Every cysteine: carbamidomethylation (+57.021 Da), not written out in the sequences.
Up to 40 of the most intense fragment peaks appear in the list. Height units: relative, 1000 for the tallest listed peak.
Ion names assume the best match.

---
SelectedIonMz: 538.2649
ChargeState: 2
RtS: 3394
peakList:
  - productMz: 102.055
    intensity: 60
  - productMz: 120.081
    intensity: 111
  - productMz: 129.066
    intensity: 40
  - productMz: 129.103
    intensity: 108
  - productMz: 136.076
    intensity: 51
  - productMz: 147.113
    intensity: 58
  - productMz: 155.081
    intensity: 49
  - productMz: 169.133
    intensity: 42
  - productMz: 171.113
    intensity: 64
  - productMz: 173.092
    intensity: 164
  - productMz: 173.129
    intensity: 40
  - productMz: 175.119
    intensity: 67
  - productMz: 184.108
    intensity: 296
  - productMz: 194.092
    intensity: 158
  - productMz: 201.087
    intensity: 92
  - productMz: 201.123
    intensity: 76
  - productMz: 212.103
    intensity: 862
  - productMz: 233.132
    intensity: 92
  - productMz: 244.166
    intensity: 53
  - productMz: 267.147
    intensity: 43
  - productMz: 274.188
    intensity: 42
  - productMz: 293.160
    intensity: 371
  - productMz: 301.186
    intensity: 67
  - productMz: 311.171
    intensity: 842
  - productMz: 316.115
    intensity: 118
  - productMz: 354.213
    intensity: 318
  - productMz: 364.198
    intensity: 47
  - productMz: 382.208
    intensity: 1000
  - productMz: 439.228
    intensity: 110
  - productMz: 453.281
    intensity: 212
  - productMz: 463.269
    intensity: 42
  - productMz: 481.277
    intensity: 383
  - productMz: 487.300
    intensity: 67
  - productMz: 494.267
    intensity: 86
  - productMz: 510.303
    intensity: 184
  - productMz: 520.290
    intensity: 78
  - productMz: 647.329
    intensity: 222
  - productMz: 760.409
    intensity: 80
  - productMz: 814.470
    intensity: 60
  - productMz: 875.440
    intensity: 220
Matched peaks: 175.119 y1, 274.188 y2, 487.300 y4, 647.329 y5, 760.409 y6, 875.440 y7, 201.087 b2, 316.115 b3, 173.092 a2, 102.055 imm(E)
Sequences that fit: {"AEDICNVVR": 0.99}
PTMs: only the fixed ones
Chemical formula: C43H74N14O16S
Monoisotopic mass: 1074.5128 Da
Stretches of unproven order: A1-E2, N6-V7

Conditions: For digestion, trypsin was used. Dissociation method: HCD.